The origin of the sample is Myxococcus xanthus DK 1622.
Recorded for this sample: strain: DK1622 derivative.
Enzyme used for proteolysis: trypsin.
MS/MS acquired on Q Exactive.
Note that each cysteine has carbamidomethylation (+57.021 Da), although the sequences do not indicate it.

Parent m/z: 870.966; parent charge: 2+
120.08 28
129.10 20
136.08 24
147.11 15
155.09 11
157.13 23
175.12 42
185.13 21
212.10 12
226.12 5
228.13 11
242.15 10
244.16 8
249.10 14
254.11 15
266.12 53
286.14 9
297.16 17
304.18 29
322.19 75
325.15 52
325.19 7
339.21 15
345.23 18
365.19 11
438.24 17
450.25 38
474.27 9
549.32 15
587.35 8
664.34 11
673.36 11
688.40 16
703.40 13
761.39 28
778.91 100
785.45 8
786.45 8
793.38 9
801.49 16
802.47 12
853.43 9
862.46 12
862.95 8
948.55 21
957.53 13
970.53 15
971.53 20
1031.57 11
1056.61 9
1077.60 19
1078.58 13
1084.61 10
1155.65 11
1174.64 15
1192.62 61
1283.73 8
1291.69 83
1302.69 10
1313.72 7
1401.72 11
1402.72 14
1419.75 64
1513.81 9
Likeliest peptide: AIHQVDEFLTLEGLR
Confidence in the match: 99%
Alternative assignments: none
PTMs: none
Chemical formula: C78H125N21O24
Theoretical neutral mass: 1739.9206 Da
Bonds covered: 12 of 14
Protein's organism: Myxococcus xanthus
Labelled peaks: 120.08 (imm. F), 157.13 (a2), 175.12 (y1), 185.13 (b2), 228.13 (QV internal), 266.12 (HQ internal), 304.18 (b3-H2O), 322.19 (b3), 345.23 (y3), 365.19 (HQV internal), 450.25 (b4), 474.27 (y4), 549.32 (b5), 587.35 (y5), 664.34 (b6), 688.40 (y6), 778.91 (y13++), 793.38 (b7), 801.49 (y7), 862.46 (precursor-NH3++), 948.55 (y8), 1077.60 (y9), 1192.62 (y10), 1291.69 (y11), 1401.72 (y12-H2O), 1402.72 (y12-NH3), 1419.75 (y12)